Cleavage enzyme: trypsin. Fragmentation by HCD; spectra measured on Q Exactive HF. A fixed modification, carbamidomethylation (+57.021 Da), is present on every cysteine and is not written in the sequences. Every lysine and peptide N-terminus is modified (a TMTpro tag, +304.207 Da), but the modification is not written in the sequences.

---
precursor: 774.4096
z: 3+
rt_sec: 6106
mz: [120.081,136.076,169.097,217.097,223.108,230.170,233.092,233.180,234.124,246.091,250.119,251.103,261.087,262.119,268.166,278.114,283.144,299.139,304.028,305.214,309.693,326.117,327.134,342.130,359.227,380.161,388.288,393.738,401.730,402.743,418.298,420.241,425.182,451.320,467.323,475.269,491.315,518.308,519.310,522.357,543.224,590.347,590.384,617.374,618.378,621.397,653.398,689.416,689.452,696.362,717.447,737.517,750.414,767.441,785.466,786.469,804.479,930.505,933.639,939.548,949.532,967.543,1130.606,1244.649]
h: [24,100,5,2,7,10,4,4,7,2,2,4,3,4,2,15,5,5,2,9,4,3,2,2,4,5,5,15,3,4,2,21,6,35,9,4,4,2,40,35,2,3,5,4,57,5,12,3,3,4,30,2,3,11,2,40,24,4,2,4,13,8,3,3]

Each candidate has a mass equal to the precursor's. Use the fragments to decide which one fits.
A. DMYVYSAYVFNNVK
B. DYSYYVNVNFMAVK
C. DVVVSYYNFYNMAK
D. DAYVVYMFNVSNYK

The answer is C. Count the b and y ions that match: 2 for A, 2 for B, 13 for C and 2 for D.

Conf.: secure, 99%
Peak identities:
120.08 immonium F
136.08 immonium Y
223.11 int SY-28
233.09 int SY-18
234.12 int NF-28
246.09 int NM
250.12 int YN-28
251.10 int SY
262.12 int NF
278.11 int YN
299.14 int YY-28
305.21 tag ion
327.13 int YY
420.24 b1
425.18 int YNF
451.32 y1
491.32 a2
519.31 b2
522.36 y2
590.38 a3
618.38 b3
653.40 y3
689.45 a4
717.45 b4
750.41 y4-17
767.44 y4
786.47 b5-18
804.48 b5
930.51 y5
939.55 a6
949.53 b6-18
967.54 b6
1130.61 b7
1244.65 b8